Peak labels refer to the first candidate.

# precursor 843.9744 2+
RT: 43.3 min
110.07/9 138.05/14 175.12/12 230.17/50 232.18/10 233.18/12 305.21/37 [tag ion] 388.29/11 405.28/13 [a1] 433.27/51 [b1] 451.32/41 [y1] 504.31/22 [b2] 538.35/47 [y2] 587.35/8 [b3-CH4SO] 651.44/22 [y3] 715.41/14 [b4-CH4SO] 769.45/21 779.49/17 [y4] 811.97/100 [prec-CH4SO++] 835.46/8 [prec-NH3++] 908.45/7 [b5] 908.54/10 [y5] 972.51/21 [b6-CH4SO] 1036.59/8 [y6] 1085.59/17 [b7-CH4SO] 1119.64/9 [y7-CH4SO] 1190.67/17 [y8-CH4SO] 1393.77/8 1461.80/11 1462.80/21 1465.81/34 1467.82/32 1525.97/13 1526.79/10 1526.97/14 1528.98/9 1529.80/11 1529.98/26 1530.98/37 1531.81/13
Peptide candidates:
1) [TMTpro]-QAM[Oxidation]QEQLSK[TMTpro], probability 0.99
Modified residues: a TMTpro tag on the N-terminus, oxidation on M3 and a TMTpro tag on K9; Formula: C59[13C]14H125N15[15N]4O23S; Explained intensity: 55%; Bonds covered: 8 of 8; Source protein: U3 small nucleolar RNA-associated protein 14 homolog A (UTP14A, Q9BVJ6); Protein positions: 321-329; Measured neutral mass: 1685.934 Da; Order not fixed by the main ion series: none

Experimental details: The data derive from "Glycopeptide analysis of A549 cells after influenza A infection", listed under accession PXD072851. The sample: organism: Homo sapiens; influenza A virus; strain: A549; material: cells; fraction: F13. Digestion: trypsin. Fragmentation: HCD.